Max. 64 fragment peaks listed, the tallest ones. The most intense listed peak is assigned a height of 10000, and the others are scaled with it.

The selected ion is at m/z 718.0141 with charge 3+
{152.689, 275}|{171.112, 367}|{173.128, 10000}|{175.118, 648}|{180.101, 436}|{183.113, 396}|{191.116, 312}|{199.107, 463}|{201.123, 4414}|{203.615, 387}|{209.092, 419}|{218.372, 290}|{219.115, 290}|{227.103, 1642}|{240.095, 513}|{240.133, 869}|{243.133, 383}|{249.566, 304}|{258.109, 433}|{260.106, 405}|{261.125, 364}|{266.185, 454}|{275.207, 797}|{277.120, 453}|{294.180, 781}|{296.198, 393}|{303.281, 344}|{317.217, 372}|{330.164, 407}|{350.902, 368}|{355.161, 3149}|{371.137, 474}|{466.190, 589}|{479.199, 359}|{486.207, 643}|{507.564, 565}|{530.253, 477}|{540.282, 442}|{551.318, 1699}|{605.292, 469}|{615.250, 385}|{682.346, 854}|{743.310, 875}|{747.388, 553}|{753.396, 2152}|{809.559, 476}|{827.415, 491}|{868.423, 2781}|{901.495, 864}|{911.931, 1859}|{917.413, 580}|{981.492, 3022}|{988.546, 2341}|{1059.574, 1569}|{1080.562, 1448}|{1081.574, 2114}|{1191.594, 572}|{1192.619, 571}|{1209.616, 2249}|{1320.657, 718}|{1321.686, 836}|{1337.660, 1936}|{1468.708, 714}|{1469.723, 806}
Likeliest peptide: SLEPEQMQEVLDAMFEKK, almost certain
Modified residues: none; Calculated monoisotopic mass: 2151.0228 Da; Bonds covered: 11 of 17; Observed mass: 2151.020 Da; Order not shown by the fragments: S1-L2, P4-Q6, A13-M14, F15-E16
Ions assigned: 173.128 [a2]; 183.113 [b2-H2O]; 199.107 [int. EP-CO]; 201.123 [b2]; 209.092 [int. EP-H2O]; 227.103 [int. EP]; 240.095 [int. EQ-H2O]; 243.133 [int. LE]; 258.109 [int. EQ]; 260.106 [int. QM]; 275.207 [y2]; 277.120 [int. FE]; 330.164 [b3]; 355.161 [int. PEQ]; 551.318 [y4]; 753.396 [y6]; 868.423 [y7]; 911.931 [y15^2+]; 981.492 [y8]; 1080.562 [y9]; 1191.594 [y10-H2O]; 1209.616 [y10]; 1320.657 [y11-NH3]; 1337.660 [y11]; 1468.708 [y12]; 1469.723 [y12 13C]

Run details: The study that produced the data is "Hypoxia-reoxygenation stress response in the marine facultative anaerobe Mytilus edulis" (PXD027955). Organism of origin: Mytilus edulis. The sample: material: digestive gland mitochondria; extract: phosphoprotein enrichment; treatment: hypoxia-reoxygenation (10 min anoxia, 15 min reoxygenation). Protein digestion was performed with trypsin. Spectra were acquired on Q Exactive.